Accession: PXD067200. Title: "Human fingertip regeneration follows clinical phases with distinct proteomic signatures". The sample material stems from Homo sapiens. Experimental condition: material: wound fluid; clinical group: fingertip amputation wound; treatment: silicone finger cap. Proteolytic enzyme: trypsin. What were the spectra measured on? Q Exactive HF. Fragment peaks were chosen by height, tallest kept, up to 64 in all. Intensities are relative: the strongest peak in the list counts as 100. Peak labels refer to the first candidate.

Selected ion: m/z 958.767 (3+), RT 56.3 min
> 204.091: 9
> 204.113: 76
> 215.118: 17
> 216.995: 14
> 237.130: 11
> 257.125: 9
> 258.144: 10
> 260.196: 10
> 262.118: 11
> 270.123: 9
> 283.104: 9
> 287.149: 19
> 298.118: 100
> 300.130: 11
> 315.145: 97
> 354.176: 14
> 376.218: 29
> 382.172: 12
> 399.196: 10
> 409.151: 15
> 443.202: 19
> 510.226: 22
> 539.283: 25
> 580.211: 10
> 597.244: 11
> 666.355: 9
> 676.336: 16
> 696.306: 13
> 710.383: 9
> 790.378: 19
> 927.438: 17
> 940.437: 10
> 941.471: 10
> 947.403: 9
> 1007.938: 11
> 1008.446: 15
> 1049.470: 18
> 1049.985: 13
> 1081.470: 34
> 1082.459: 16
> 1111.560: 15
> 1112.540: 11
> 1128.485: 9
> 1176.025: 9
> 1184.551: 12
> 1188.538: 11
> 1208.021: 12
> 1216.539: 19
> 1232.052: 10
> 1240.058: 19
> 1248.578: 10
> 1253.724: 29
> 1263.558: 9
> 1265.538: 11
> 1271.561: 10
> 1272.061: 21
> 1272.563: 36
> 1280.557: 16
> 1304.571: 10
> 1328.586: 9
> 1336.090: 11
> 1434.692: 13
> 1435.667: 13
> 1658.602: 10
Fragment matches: 376.218 (y3), 539.283 (y4), 676.336 (y5), 790.378 (y6), 927.438 (y7), 1111.560 (y9), 1434.692 (y11), 1007.938 (y16^2+), 1081.470 (y17^2+), 1216.539 (y20^2+), 1280.557 (y21^2+), 315.145 (b2), 443.202 (b3), 258.144 (y2-17), 1049.470 (y17-64^2+), 1208.021 (y20-17^2+), 1248.578 (y21-64^2+), 1271.561 (y21-18^2+), 1272.061 (y21-17^2+), 1336.090 (y22-17^2+), 298.118 (b2-17), 597.244 (b5-17), 696.306 (b6-17), 287.149 (a2), 257.125 (internal QQ), 300.130 (internal QGN), 399.196 (internal QGNV), 1008.446 (y16^2+ isotope), 1272.563 (y21-17^2+ isotope)
Best match: WQQGNVFSC[Carbamidomethyl]SVM[Oxidation]H[Carbamidomethyl]EALHNHYTQK (possible, 50%) / WQQGNVFSC[Carbamidomethyl]SVM[Oxidation]HE[Carbamidomethyl]ALHNHYTQK (unlikely, 20%)
Too few site-determining ions to place the modification firmly.